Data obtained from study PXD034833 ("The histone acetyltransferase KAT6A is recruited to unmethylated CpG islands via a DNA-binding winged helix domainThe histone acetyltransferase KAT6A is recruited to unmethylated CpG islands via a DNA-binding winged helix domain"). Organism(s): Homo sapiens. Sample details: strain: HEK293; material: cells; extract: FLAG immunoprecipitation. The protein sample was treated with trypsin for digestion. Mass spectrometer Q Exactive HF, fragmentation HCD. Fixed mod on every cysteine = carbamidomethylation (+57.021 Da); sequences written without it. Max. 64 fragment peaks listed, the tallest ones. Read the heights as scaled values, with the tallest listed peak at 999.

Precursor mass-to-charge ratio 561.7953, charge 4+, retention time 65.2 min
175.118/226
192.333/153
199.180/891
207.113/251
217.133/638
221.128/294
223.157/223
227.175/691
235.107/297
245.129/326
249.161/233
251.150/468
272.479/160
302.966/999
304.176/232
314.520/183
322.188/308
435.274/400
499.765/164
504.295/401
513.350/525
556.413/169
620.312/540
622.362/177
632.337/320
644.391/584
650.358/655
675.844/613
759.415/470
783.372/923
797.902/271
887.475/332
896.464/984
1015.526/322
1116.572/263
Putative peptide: HLALSQPFSFTQQDMPKLR
Chance of being right: 0.99
Modified residues: none
Formula: C101H158N28O28S
Monoisotopic mass: 2243.1521 Da
Error: -0.0 ppm
Explained intensity: 58%
Precursor neutral mass: 2243.152 Da
Residues the ladder does not order: H1-L2, S5-Q6, P7-F8, P16-L18
Peak annotations: b6 (650.36); PF-CO internal (217.13); y11²⁺ (675.84); y5 (644.39); y4 (513.35); y6 (759.42); b2 (251.15); b5-H2O (504.30); b4 (435.27); y7 (887.48); PF internal (245.13); y8 (1015.53); y10²⁺ (632.34); b3 (322.19); FS internal (235.11); y13²⁺ (797.90); y9 (1116.57); FS-CO internal (207.11); b3-H2O (304.18); y1 (175.12); a2 (223.16); a6 (622.36); y8-NH3²⁺ (499.77)